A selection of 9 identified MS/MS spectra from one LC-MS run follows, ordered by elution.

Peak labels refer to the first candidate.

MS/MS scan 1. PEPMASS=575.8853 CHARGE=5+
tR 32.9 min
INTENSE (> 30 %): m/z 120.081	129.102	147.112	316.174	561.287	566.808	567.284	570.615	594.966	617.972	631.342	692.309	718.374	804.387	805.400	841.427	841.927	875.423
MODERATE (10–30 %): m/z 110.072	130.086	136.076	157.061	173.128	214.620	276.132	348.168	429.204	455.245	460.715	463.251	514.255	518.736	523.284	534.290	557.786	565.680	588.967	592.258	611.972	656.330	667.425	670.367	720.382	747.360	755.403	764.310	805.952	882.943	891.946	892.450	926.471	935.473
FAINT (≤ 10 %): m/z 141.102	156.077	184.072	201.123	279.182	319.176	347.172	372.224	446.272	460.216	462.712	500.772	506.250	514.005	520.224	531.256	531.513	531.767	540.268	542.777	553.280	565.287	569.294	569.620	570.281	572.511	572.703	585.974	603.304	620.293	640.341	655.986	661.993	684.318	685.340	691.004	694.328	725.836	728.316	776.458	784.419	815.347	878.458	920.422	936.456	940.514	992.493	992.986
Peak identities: 110.072: immonium H | 120.081: immonium F | 129.102: y1-H2O+ | 130.086: y1-NH3+ | 147.112: y1+ | 201.123: y2-NH3+ | 316.174: y7++ | 463.251: y5+ | 534.290: y6+ | 561.287: b16+++ | 569.294: b10++ | 594.966: b17+++ | 631.342: y7+ | 661.993: b19+++ | 670.367: b6+ | 691.004: b20+++ | 718.374: y8+ | 755.403: b14++ | 805.400: y9+ | 841.427: b16++ | 841.927: b16++ 13C | 875.423: y10-NH3+ | 882.943: b17-H2O++ | 891.946: b17++ | 892.450: y10+ | 926.471: b18-H2O++ | 935.473: b18++ | 992.493: b19++ | 992.986: b19++ 13C
Best match: RPTPAFHSSRTSLAGDTSNSSSPASTGAK
Confidence: fairly high

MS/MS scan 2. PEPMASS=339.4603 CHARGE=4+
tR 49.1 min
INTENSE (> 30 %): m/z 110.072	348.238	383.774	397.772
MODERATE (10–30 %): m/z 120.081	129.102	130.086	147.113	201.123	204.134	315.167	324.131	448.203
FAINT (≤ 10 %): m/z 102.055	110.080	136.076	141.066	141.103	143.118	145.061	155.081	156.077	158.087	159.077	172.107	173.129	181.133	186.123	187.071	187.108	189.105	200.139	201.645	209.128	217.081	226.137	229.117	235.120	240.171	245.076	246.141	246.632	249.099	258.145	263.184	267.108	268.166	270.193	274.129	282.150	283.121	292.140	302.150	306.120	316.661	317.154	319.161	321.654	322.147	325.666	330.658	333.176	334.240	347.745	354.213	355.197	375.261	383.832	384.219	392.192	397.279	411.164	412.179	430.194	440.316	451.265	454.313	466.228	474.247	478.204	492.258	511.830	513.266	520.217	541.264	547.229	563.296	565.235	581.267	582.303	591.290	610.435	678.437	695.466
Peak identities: 102.055: immonium E | 129.102: y1-H2O+ | 130.086: y1-NH3+ | 147.113: y1+ | 158.087: y3-H2O++ | 186.123: y2-H2O+ | 187.108: y2-NH3+ | 204.134: y2+ | 263.184: b4++ | 270.193: b2+ | 315.167: y3-H2O+ | 333.176: y3+ | 348.238: b6++ | 397.772: b7++ | 430.194: y4-H2O+ | 448.203: y4+ | 454.313: b8++ | 511.830: b9++ | 678.437: b6-NH3+ | 695.466: b6+
Best match: RLVRIGVLDEGK
Confidence: high

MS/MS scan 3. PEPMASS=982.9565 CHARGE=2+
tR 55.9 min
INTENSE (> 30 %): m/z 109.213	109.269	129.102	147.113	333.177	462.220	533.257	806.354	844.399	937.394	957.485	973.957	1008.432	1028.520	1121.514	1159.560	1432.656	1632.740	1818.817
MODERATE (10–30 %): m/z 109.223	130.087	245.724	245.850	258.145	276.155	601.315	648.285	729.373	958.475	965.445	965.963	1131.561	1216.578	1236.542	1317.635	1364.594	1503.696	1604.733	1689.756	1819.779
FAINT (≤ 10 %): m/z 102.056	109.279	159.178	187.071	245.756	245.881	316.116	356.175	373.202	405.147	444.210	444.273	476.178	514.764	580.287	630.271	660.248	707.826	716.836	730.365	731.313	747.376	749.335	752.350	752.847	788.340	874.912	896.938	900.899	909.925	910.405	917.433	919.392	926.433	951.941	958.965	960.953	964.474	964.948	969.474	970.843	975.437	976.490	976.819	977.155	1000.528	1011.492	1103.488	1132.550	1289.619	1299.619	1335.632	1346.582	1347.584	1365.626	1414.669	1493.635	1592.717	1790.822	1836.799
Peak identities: 102.056: immonium E | 129.102: y1-H2O+ | 130.087: y1-NH3+ | 147.113: y1+ | 187.071: int. DA | 258.145: y2-H2O+ | 276.155: y2+ | 316.116: int. DAE | 333.177: y3+ | 356.175: b3-NH3+ | 373.202: b3+ | 405.147: int. MGTD | 444.210: y4-H2O+ | 462.220: y4+ | 514.764: b9++ | 533.257: y5+ | 580.287: b10++ | 601.315: b5+ | 630.271: y6-H2O+ | 648.285: y6+ | 707.826: b13-H2O++ | 716.836: b13++ | 729.373: b6+ | 749.335: y7+ | 752.350: b14++ | 752.847: b14++ 13C | 788.340: y8-H2O+ | 806.354: y8+ | 844.399: b7+ | 874.912: y16++ | 900.899: b17-H2O++ | 919.392: y9-H2O+ | 937.394: y9+ | 957.485: b8+ | 973.957: precursor-H2O++ | 1000.528: a9+ | 1008.432: y10+ | 1011.492: b9-NH3+ | 1028.520: b9+ | 1121.514: y11+ | 1131.561: a10+ | 1159.560: b10+ | 1216.578: b11+ | 1236.542: y12+ | 1299.619: b12-H2O+ | 1317.635: b12+ | 1346.582: y13-H2O+ | 1347.584: y13-NH3+ | 1364.594: y13+ | 1432.656: b13+ | 1493.635: y14+ | 1503.696: b14+ | 1592.717: y15+ | 1604.733: a15+ | 1632.740: b15+ | 1689.756: b16+ | 1818.817: b17+
Best match: LCRVEQDLAMGTDAEGEK
Confidence: high

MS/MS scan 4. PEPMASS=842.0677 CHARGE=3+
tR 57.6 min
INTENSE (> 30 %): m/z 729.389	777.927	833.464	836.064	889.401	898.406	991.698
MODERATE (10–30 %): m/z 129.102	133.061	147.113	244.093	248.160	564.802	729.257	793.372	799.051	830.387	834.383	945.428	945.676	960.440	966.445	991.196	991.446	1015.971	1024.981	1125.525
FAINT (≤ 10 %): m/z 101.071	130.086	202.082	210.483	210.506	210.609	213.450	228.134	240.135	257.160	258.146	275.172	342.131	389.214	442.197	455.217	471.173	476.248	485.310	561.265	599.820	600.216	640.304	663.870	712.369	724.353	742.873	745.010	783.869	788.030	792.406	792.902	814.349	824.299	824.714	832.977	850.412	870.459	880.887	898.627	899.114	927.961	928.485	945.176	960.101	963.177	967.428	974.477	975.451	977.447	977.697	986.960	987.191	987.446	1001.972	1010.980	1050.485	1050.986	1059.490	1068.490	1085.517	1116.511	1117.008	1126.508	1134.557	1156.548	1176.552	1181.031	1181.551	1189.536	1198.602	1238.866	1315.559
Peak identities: 101.071: immonium Q | 129.102: y1-H2O+ | 130.086: y1-NH3+ | 147.113: y1+ | 244.093: int. EGG | 257.160: y2-H2O+ | 258.146: y2-NH3+ | 275.172: y2+ | 389.214: y3+ | 476.248: y4+ | 712.369: y7-NH3+ | 729.389: y7+ | 783.869: b12++ | 799.051: y21+++ | 836.064: precursor-H2O+++ | 850.412: y15-NH3++ | 889.401: b15-H2O++ | 898.406: b15++ | 966.445: b17-H2O++ | 975.451: b17++ | 1015.971: b18-H2O++ | 1024.981: b18++ | 1059.490: b19-H2O++ | 1068.490: b19++ | 1116.511: b20-H2O++ | 1117.008: b20-NH3++ | 1125.525: b20++ | 1181.031: b21-NH3++ | 1189.536: b21++
Best match: EPECIHVMRRWEGGDPGVSNQK
Confidence: fairly high

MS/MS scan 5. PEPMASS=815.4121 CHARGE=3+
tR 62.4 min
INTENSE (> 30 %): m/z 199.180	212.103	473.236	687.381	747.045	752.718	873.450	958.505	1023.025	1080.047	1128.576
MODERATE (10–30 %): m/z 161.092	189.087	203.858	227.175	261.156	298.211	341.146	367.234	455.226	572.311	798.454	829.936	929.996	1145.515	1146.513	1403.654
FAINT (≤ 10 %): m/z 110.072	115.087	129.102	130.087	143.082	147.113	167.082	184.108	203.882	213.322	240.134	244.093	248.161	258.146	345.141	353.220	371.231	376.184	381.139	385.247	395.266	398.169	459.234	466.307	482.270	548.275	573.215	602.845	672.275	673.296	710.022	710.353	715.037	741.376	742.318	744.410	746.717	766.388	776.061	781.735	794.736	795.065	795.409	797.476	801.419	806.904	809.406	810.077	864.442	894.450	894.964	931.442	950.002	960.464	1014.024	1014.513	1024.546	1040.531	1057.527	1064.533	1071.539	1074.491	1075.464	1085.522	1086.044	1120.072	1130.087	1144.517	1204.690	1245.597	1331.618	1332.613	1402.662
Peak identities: 129.102: y1-H2O+ | 130.087: y1-NH3+ | 147.113: y1+ | 161.092: a2+ | 189.087: b2+ | 258.146: a3+ | 261.156: y5++ | 341.146: int. PNE | 398.169: int. PNEG | 602.845: y10++ | 744.410: y13++ | 752.718: y21+++ | 801.419: y14++ | 809.406: precursor-H2O+++ | 829.936: y15++ | 864.442: y16-H2O++ | 873.450: y16++ | 929.996: y17++ | 958.505: y18++ | 1014.024: y19-H2O++ | 1014.513: y19-NH3++ | 1023.025: y19++ | 1071.539: y20-NH3++ | 1080.047: y20++ | 1120.072: y21-NH3++ | 1128.576: y21++ | 1204.690: y10+
Best match: TSPNEGLSGNPADLERREAVFGK
Confidence: high

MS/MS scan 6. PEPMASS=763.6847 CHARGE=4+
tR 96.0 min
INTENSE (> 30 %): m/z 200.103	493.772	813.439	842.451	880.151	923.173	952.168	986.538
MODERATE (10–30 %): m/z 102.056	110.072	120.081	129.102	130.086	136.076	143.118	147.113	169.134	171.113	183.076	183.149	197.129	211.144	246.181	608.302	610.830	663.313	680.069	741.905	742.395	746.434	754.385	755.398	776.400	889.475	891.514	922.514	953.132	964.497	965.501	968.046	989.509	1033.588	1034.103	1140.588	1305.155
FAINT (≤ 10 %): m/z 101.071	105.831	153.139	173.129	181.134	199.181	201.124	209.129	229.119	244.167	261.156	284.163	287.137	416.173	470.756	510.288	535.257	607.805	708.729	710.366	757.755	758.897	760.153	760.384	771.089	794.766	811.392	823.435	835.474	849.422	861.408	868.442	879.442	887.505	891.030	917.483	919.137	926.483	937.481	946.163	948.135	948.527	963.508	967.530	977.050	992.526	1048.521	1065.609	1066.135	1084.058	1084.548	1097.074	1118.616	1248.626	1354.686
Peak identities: 101.071: immonium Q | 110.072: immonium H | 129.102: y1-H2O+ | 130.086: y1-NH3+ | 143.118: a2+ | 147.113: y1+ | 171.113: b2+ | 244.167: y2+ | 493.772: y9++ | 510.288: b10++ | 663.313: y6+ | 741.905: b15++ | 776.400: y7+ | 823.435: b8+ | 889.475: y8+ | 922.514: b9+ | 967.530: y19++ | 968.046: b20-H2O++ | 977.050: b20++ | 986.538: y9+ | 1033.588: b21++ | 1065.609: y21++ | 1118.616: b11+
Best match: GLDPARVNVPVIGGHAGKTIIPLISQCTPK
Confidence: fairly high

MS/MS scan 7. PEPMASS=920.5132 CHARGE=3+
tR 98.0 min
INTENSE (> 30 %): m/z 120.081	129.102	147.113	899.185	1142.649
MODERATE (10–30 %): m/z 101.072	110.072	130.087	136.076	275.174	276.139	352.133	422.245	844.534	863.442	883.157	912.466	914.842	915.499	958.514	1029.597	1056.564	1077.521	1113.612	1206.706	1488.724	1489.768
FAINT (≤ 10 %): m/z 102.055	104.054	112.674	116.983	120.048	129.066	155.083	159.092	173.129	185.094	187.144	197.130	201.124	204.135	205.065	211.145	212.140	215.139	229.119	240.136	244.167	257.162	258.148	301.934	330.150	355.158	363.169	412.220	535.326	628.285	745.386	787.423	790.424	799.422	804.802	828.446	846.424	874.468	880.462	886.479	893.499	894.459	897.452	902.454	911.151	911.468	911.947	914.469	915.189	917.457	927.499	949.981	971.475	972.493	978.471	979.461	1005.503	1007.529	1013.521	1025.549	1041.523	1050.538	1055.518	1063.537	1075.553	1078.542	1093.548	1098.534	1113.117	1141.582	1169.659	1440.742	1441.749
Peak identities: 101.072: immonium Q | 102.055: immonium E | 104.054: immonium M | 120.081: immonium F | 129.102: y1-H2O+ | 130.087: y1-NH3+ | 147.113: y1+ | 173.129: a2+ | 187.144: int. TI-CO | 197.130: int. PV | 201.124: b2+ | 211.145: int. PL | 215.139: int. TI | 257.162: y2-H2O+ | 258.148: y2-NH3+ | 275.174: y2+ | 276.139: int. M(+15.99)K | 330.150: b3-H2O+ | 422.245: y3+ | 535.326: y4+ | 799.422: b7+ | 804.802: y21+++ | 828.446: b15-H2O++ | 844.534: y7+ | 899.185: precursor-CH4SO+++ | 914.842: precursor-NH3+++ | 949.981: b17-NH3++ | 958.514: b17++ | 1029.597: y18++ | 1056.564: b19++ | 1113.117: b20++ | 1113.612: b20++ 13C | 1142.649: y20++ | 1169.659: b21++ | 1206.706: y21++ | 1441.749: b13-NH3+
Best match: LSM(+15.99)KPEPLFRSVGNTIEPVILFQK
Confidence: fairly high

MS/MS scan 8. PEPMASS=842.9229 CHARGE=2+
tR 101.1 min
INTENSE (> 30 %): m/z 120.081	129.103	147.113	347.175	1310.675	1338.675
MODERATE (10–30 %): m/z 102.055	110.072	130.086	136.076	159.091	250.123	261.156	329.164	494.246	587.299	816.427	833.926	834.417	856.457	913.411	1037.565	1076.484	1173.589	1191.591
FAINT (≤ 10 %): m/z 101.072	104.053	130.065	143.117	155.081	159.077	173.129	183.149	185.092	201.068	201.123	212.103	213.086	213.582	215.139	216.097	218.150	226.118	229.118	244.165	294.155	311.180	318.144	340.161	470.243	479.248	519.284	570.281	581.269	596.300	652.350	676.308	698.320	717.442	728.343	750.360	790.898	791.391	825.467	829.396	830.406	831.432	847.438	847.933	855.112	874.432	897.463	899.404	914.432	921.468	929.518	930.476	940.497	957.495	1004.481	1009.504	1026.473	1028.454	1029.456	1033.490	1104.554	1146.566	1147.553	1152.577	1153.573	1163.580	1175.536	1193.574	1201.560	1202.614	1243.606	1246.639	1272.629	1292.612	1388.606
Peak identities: 104.053: immonium M | 120.081: immonium F | 129.103: y1-H2O+ | 130.086: y1-NH3+ | 147.113: y1+ | 155.081: b2+ | 201.068: int. PC | 250.123: y2+ | 294.155: b3-NH3+ | 311.180: b3+ | 329.164: y3-H2O+ | 347.175: y3+ | 470.243: b9-H2O++ | 479.248: b9++ | 494.246: y4+ | 581.269: y5+ | 587.299: b11-H2O++ | 596.300: b11++ | 652.350: b6+ | 728.343: y6+ | 829.396: y7+ | 833.926: precursor-H2O++ | 834.417: precursor-NH3++ | 856.457: b8+ | 957.495: b9+ | 1033.490: y9+ | 1104.554: b10+ | 1146.566: y10+ | 1173.589: b11-H2O+ | 1191.591: b11+ | 1243.606: y11+ | 1310.675: a12+ | 1338.675: b12+
Best match: GPRMPLGFTFSFPCK
Confidence: high

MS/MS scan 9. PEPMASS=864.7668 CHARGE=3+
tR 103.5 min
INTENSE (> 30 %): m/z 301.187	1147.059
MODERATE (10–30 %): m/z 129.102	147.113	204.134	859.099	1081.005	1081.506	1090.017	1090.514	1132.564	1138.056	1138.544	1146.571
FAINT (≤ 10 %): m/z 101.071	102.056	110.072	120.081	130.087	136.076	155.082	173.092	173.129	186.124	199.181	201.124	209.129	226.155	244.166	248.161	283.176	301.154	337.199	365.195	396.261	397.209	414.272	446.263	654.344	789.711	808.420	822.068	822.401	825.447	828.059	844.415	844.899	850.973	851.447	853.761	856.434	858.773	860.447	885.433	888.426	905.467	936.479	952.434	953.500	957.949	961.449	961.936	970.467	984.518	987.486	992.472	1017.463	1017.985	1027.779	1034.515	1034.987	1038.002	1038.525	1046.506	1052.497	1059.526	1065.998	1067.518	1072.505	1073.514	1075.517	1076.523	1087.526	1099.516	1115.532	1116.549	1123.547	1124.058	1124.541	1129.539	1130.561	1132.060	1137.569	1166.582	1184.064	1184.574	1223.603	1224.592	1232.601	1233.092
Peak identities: 102.056: immonium E | 120.081: immonium F | 129.102: y1-H2O+ | 130.087: y1-NH3+ | 147.113: y1+ | 155.082: int. PG | 173.129: int. SI-CO | 186.124: y2-H2O+ | 201.124: int. SI | 204.134: y2+ | 209.129: b2-NH3+ | 226.155: b2+ | 283.176: b3+ | 301.187: y3+ | 396.261: b4+ | 397.209: int. PGLE | 414.272: y4+ | 654.344: b6+ | 822.068: y24+++ | 822.401: y24+++ 13C | 858.773: precursor-H2O+++ | 859.099: precursor-NH3+++ | 936.479: b9-NH3+ | 952.434: b18-H2O++ | 953.500: b9+ | 961.449: b18++ | 1017.985: b19++ | 1034.515: y20++ | 1038.002: b20-NH3++ | 1046.506: b20++ | 1081.005: b21-H2O++ | 1081.506: b21-NH3++ | 1090.017: b21++ | 1090.514: y21-NH3++ | 1137.569: b22-H2O++ | 1138.056: b22-NH3++ | 1146.571: b22++ | 1147.059: y22-NH3++ | 1184.064: y23++ | 1184.574: y23++ 13C | 1223.603: b24++ | 1232.601: y24++ | 1233.092: y24++ 13C
Best match: KPGLEEAVESACAMRDSFLGSIPGK
Confidence: high

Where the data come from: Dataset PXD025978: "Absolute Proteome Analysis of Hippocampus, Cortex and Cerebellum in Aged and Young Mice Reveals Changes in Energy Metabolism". The biological material was derived from Mus musculus. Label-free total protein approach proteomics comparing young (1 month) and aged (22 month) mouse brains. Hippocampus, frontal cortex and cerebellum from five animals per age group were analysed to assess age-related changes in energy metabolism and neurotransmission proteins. Recorded for this sample: strain: C57BL/10J; extract: SDS lysate, MED FASP LysC and trypsin digest. The digest was prepared with trypsin. Mass spectrometer: Q Exactive HF. Fragmentation method: HCD.